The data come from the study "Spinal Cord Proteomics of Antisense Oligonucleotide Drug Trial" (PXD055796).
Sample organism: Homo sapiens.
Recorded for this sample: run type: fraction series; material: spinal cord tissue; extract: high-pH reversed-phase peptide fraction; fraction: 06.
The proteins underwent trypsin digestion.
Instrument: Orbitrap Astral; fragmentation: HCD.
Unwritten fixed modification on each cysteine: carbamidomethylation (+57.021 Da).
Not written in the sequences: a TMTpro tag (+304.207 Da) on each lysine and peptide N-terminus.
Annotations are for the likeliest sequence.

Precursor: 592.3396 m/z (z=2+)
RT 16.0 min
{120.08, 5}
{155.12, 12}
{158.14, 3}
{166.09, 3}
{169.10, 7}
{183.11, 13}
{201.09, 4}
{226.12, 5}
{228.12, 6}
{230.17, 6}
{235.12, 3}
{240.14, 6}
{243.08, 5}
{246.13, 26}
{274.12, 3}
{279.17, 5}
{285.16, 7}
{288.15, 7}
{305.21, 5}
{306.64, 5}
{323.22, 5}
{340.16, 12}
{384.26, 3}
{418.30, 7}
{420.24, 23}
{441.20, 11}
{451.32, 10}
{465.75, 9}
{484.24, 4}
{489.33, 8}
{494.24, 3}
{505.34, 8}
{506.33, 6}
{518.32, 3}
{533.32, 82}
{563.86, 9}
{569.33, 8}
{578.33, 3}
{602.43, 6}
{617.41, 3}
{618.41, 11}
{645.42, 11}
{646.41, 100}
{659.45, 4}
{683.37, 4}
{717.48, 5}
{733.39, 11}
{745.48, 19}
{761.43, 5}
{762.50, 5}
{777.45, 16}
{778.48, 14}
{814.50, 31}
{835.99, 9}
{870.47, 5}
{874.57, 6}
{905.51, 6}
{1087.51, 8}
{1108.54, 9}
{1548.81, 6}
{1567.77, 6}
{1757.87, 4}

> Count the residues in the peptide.
7 amino acid residues.

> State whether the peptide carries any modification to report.
Nope.

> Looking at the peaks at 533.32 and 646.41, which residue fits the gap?
The two peaks differ by 113.09; this matches leucine or isoleucine (L/I), residue mass 113.08.

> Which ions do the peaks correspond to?
y1+ = 166.09; y2+ = 279.17; b1+ = 420.24; b2+ = 533.32; b3+ = 646.41; b4+ = 745.48; b5+ = 905.51; a3+ = 618.41; a4+ = 717.48; internal-CL-CO = 246.13; internal-CL = 274.12; imm F = 120.08; intact tag = 305.21

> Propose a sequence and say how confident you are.
DLIVCLF [almost certain]

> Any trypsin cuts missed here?
None.

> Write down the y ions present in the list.
y1 and y2.